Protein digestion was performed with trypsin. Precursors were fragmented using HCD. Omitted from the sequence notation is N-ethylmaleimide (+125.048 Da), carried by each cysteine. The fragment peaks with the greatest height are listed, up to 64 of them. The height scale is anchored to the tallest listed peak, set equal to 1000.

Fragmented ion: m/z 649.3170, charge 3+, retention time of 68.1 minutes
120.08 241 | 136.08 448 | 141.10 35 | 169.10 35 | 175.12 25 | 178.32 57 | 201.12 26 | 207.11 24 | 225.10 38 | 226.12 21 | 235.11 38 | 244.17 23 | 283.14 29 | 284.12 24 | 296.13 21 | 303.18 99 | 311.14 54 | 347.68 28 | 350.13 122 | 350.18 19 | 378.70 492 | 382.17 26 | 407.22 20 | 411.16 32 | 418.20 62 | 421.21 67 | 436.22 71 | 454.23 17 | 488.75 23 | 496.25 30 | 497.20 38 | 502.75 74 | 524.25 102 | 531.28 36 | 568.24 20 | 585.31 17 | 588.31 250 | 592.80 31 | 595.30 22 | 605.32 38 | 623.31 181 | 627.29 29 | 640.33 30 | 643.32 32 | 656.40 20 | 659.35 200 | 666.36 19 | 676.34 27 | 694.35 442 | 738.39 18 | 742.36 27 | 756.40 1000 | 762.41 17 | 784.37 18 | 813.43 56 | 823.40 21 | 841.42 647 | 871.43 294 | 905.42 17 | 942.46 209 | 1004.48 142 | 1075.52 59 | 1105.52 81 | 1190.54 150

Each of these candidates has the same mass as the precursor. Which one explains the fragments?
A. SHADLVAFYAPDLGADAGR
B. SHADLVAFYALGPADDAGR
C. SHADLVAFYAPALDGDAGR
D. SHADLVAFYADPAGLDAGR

Answer: D

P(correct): 0.99
Ions assigned:
120.08 imm. F
136.08 imm. Y
141.10 int(PA-CO)
169.10 int(PA)
175.12 y(1)
207.11 int(YA-CO)
225.10 b(2)
226.12 int(PAG)
235.11 int(YA)
283.14 int(FY-CO)
284.12 int(ADP)
296.13 b(3)
303.18 y(3)
311.14 int(FY)
347.68 b(7)^2
350.13 int(YAD)
378.70 y(8)^2
382.17 int(AFY)
411.16 b(4)
418.20 y(4)
421.21 b(8)^2
436.22 y(9)^2
496.25 a(5)
497.20 int(FYAD)
502.75 b(9)^2
524.25 b(5)
531.28 y(5)
588.31 y(6)
623.31 b(6)
643.32 prec-H2O^3
659.35 y(7)
666.36 a(7)
676.34 b(7)-H2O
694.35 b(7)
738.39 y(8)-H2O
756.40 y(8)
813.43 a(8)
823.40 b(8)-H2O
841.42 b(8)
871.43 y(9)
942.46 y(10)
1004.48 b(9)
1075.52 b(10)
1105.52 y(11)
1190.54 b(11)